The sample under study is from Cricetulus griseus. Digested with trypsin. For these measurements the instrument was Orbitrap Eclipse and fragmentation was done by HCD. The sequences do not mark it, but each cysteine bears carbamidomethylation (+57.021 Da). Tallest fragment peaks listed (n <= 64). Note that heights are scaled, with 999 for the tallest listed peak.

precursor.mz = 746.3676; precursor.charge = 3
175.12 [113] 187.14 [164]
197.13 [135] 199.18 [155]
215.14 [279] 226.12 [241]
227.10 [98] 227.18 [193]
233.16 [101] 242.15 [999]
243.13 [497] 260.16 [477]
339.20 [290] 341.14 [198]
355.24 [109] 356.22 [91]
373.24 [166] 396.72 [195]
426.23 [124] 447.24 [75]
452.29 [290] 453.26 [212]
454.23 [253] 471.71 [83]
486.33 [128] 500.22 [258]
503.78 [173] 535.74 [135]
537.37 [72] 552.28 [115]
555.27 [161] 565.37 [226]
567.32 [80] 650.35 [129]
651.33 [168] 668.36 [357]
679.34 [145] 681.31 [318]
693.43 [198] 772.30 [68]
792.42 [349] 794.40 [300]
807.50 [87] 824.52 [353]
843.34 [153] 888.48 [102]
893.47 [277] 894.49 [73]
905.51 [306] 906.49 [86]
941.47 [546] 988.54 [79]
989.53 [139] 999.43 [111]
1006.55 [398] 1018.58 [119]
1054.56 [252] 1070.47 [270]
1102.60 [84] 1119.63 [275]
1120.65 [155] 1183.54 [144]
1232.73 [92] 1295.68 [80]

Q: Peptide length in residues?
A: Residue count: 20.

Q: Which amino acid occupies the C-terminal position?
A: R = arginine.

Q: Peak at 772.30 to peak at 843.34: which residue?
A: Spacing 71.04 -> alanine (A), residue mass 71.04.

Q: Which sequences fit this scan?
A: MPEMPADAVGALLFLEDYVR
How sure: confident

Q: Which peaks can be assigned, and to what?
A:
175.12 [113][y1+] 187.14 [164][unassigned]
197.13 [135][unassigned] 199.18 [155][unassigned]
215.14 [279][unassigned] 226.12 [241][unassigned]
227.10 [98][unassigned] 227.18 [193][unassigned]
233.16 [101][unassigned] 242.15 [999][unassigned]
243.13 [497][unassigned] 260.16 [477][unassigned]
339.20 [290][unassigned] 341.14 [198][unassigned]
355.24 [109][unassigned] 356.22 [91][unassigned]
373.24 [166][unassigned] 396.72 [195][unassigned]
426.23 [124][unassigned] 447.24 [75][unassigned]
452.29 [290][unassigned] 453.26 [212][unassigned]
454.23 [253][unassigned] 471.71 [83][unassigned]
486.33 [128][unassigned] 500.22 [258][unassigned]
503.78 [173][unassigned] 535.74 [135][unassigned]
537.37 [72][unassigned] 552.28 [115][y4+]
555.27 [161][unassigned] 565.37 [226][unassigned]
567.32 [80][unassigned] 650.35 [129][unassigned]
651.33 [168][unassigned] 668.36 [357][unassigned]
679.34 [145][unassigned] 681.31 [318][y5+]
693.43 [198][unassigned] 772.30 [68][b7+]
792.42 [349][unassigned] 794.40 [300][y6+]
807.50 [87][unassigned] 824.52 [353][unassigned]
843.34 [153][b8+] 888.48 [102][unassigned]
893.47 [277][unassigned] 894.49 [73][unassigned]
905.51 [306][unassigned] 906.49 [86][unassigned]
941.47 [546][y7+] 988.54 [79][unassigned]
989.53 [139][unassigned] 999.43 [111][b10+]
1006.55 [398][unassigned] 1018.58 [119][unassigned]
1054.56 [252][y8+] 1070.47 [270][b11+]
1102.60 [84][unassigned] 1119.63 [275][unassigned]
1120.65 [155][unassigned] 1183.54 [144][b12+]
1232.73 [92][unassigned] 1295.68 [80][y11+]

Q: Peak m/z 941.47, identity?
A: The signal at m/z 941.47 is annotated y7+: the last 7 residues (FLEDYVR), charge 1+.

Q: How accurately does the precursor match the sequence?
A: The calculated m/z comes out at 746.3709, for an error of -4.4 ppm.

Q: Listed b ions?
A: b7, b8, b10, b11 and b12.

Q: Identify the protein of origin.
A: WASH complex subunit 5 (Washc5, A0A9J7K1W0), residues 1115 to 1134; number of other genes with the same peptide: 1.